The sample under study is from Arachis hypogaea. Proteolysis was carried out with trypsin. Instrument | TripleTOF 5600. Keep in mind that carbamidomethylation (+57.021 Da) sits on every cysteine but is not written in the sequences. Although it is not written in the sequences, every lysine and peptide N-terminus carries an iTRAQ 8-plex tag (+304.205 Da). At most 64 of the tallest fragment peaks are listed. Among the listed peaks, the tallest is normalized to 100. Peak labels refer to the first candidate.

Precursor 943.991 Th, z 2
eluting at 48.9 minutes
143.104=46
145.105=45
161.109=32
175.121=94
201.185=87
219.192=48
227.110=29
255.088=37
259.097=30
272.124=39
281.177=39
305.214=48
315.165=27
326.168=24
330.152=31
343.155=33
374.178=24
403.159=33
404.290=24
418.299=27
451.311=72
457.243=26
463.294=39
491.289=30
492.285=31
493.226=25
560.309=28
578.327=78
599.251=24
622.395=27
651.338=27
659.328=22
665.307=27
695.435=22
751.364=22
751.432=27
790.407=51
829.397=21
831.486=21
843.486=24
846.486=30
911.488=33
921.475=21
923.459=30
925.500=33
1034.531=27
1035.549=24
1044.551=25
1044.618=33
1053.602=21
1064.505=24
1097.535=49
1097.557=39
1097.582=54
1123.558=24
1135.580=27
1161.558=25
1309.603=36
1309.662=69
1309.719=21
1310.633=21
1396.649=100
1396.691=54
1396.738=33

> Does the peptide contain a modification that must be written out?
No modifications to list.

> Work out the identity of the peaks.
175.121 (y(1)) | 651.338 (y(5)) | 911.488 (y(7)) | 1097.557 (y(9)) | 1309.662 (y(11)) | 1396.691 (y(12)) | 491.289 (b(1)) | 578.327 (b(2)) | 790.407 (b(4)) | 560.309 (b(2)-H2O) | 463.294 (a(1)) | 305.214 (intact tag)

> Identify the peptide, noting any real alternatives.
WSPDGELFFITDR - 0.99

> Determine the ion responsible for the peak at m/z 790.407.
The ion b(4) gives the peak at m/z 790.407; it corresponds to the first 4 residues (WSPD), charge 1+.

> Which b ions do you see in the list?
b1, b2 and b4.

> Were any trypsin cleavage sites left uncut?
No missed sites.

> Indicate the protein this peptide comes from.
Peptidase S9 prolyl oligopeptidase catalytic domain-containing protein (Ahy_B01g052354, A0A445APC2), residues 316 to 328 (other genes whose proteins hold it: 1).